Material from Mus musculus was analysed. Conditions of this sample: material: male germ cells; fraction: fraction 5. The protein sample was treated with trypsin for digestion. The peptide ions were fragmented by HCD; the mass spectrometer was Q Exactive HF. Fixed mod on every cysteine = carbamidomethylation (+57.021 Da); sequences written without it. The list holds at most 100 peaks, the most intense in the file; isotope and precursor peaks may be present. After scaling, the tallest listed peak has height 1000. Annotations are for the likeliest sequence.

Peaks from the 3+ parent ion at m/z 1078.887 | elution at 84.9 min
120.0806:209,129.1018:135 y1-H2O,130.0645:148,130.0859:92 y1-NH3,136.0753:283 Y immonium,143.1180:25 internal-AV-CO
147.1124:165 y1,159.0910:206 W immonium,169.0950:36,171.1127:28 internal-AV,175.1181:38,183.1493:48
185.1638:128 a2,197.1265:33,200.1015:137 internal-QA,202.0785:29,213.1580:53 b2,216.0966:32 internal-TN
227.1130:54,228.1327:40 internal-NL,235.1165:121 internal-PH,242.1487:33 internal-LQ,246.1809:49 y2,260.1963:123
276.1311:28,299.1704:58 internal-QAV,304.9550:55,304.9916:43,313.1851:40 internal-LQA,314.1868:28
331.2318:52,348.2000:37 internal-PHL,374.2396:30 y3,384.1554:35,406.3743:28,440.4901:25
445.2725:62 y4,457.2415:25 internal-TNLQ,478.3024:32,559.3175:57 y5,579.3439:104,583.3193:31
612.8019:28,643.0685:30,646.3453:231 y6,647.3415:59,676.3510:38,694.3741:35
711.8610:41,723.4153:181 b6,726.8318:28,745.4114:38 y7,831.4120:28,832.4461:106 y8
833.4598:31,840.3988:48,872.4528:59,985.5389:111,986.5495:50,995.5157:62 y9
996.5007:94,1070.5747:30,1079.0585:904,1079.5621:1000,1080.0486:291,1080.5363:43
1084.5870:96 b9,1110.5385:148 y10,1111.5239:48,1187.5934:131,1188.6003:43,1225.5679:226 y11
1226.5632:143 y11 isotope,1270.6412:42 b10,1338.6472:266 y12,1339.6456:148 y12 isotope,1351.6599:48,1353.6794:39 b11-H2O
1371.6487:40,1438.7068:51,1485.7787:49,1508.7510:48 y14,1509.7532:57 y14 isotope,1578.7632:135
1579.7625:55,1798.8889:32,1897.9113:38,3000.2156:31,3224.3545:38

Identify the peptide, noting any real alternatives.
VLYPHLPTYWTNLQAVLDDYSVSNAQVK (almost certain)

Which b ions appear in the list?
b2, b6, b9 and b10.

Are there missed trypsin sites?
Missed sites: 0.

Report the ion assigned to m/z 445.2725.
Peak m/z 445.2725 -> y4: the last 4 residues (AQVK), charge 1+.

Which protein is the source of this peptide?
TAF6-like RNA polymerase II p300/CBP-associated factor-associated factor 65 kDa subunit 6L (Taf6l, Q8R2K4), residues 325 to 352.